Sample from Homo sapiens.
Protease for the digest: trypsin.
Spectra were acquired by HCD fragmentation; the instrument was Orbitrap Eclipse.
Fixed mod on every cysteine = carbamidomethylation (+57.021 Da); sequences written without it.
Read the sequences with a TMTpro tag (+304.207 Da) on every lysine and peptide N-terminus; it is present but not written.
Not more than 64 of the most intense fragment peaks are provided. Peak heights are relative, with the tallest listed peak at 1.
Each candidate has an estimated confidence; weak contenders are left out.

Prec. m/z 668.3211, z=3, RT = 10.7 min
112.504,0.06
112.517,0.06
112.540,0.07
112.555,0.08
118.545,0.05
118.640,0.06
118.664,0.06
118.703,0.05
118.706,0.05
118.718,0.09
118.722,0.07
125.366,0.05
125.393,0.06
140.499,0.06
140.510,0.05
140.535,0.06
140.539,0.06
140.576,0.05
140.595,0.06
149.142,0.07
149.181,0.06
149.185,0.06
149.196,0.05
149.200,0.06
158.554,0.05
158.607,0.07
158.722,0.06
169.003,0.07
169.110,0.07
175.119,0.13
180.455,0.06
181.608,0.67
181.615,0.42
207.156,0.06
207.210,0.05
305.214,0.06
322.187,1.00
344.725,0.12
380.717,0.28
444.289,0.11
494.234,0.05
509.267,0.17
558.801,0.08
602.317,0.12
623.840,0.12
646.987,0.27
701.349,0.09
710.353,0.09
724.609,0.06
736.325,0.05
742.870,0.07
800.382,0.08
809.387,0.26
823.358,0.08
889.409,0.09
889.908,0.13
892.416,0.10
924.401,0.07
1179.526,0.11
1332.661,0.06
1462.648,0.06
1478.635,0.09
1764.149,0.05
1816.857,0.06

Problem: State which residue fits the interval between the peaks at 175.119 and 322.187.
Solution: The spacing comes out at 147.068. That corresponds to phenylalanine (F), residue mass 147.068.

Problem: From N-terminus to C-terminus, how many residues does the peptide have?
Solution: 14 amino acid residues.

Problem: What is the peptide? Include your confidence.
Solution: {"RPSDQEVSESM[+15.9949]DFR": "99%"}

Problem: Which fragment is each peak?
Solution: 175.119 = y(1), 322.187 = y(2), 380.717 = b(4)++, 509.267 = b(6)++, 558.801 = b(7)++, 602.317 = b(8)++, 1332.661 = b(9), 710.353 = b(10)++, 736.325 = y(6)-CH4SO, 823.358 = y(7)-CH4SO, 1179.526 = y(10)-CH4SO, 1478.635 = y(13)-CH4SO, 701.349 = b(10)-H2O++, 646.987 = p-CH4SO+++, 305.214 = intact tag

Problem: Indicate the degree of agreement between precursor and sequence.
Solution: Error in ppm: +1.4 (calculated m/z 668.3202).

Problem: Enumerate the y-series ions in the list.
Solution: y1 and y2.

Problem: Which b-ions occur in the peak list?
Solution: b4, b6, b7, b8, b9 and b10.

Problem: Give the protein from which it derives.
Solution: Proto-oncogene c-Rel (REL, Q04864), residues 265 to 278.